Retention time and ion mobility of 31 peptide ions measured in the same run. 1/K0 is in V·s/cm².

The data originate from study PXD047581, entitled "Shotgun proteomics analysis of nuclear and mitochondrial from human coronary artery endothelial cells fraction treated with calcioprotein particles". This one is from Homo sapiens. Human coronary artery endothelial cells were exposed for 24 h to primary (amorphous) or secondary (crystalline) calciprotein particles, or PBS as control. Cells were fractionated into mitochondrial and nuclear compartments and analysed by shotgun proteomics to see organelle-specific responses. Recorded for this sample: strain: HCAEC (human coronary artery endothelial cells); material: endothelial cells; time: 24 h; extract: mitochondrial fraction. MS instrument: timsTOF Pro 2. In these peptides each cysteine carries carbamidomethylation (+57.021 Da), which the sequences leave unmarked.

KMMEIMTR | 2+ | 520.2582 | 13.7 min | 0.828
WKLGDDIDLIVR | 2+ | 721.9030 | 42.4 min | 0.994
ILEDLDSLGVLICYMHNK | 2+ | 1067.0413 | 50.8 min | 1.284
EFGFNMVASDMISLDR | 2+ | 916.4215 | 49.6 min | 1.116
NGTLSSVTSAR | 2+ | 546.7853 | 11.7 min | 0.851
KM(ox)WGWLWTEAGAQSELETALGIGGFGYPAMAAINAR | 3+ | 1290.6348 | 52.9 min | 1.156
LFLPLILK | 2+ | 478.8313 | 49.2 min | 0.827
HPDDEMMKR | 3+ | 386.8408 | 7.4 min | 0.721
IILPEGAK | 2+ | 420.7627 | 17.8 min | 0.780
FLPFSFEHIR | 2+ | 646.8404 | 37.8 min | 0.953
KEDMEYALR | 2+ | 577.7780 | 13.1 min | 0.872
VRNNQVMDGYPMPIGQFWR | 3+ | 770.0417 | 43.2 min | 0.918
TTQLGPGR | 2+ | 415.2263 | 8.3 min | 0.754
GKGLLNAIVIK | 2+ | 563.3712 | 28.6 min | 0.896
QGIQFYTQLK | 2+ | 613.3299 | 29.2 min | 0.901
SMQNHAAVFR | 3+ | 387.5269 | 9.8 min | 0.742
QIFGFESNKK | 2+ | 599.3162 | 16.4 min | 0.914
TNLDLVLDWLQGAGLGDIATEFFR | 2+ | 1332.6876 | 54.6 min | 1.397
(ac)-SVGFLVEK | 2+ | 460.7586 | 41.5 min | 0.793
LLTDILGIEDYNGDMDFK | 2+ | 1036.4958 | 50.7 min | 1.192
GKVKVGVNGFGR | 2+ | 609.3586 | 10.6 min | 0.921
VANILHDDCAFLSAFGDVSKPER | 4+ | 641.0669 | 42.8 min | 0.922
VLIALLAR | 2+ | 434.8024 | 37.3 min | 0.821
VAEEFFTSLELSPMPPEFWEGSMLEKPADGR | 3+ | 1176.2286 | 52.2 min | 1.138
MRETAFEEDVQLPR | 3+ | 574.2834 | 27.2 min | 0.833
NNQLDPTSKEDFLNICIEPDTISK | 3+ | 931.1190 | 42.6 min | 0.998
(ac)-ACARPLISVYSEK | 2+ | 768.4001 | 29.7 min | 1.036
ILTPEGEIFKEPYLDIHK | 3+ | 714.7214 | 38.5 min | 0.945
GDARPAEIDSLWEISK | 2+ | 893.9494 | 35.5 min | 1.076
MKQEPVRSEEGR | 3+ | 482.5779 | 7.0 min | 0.742
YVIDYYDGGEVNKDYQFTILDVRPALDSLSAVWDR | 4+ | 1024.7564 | 52.1 min | 0.994